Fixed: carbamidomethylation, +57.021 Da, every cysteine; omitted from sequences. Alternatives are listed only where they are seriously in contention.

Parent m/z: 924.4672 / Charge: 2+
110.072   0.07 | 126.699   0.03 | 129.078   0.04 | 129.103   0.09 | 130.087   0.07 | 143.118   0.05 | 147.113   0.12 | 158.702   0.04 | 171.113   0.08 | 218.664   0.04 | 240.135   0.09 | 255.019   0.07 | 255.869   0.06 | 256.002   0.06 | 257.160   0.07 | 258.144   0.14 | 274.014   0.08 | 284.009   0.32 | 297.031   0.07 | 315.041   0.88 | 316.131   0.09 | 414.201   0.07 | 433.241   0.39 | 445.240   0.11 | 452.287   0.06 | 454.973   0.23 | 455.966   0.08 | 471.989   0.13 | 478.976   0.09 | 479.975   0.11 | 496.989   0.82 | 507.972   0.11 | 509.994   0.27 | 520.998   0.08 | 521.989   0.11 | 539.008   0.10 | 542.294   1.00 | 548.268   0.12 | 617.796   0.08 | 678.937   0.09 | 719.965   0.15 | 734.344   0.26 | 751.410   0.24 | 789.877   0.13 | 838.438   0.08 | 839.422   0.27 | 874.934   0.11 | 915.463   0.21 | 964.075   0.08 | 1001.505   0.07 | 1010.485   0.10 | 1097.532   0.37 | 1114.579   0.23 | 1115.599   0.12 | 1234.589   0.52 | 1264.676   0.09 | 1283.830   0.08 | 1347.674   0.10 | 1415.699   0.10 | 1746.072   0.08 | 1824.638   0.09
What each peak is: y1 +K (147.113), y4 +SAQ (433.241), y5 +D (548.268), y6 +W (734.344), y8 +YI (1010.485), y9 +S (1097.532), y10 +H (1234.589), y10²⁺ (617.796), y11 +L (1347.674), y14²⁺ +GSS (789.877), y15²⁺ +V (839.422), y16²⁺ +A (874.934), b2 +VA (171.113), b8 (751.410), b9 +S (838.438), b10 +Y (1001.505), b11 +I (1114.579), b13 +WD (1415.699), y1-H2O (129.103), y1-NH3 (130.087), y2-H2O (257.160), y2-NH3 (258.144), a2 (143.118), parent-H2O²⁺ (915.463), H immonium (110.072)
Suggested sequence: VAVGSSLHSYIWDSAQK (confidence 0.99)
Elemental formula: C83H126N22O26; Intensity explained: 40%; Source protein: WD repeat and coiled-coil-containing protein (WDCP, Q9H6R7); Organism: Homo sapiens

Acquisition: Sample species: Homo sapiens. Fragmentation technique: HCD.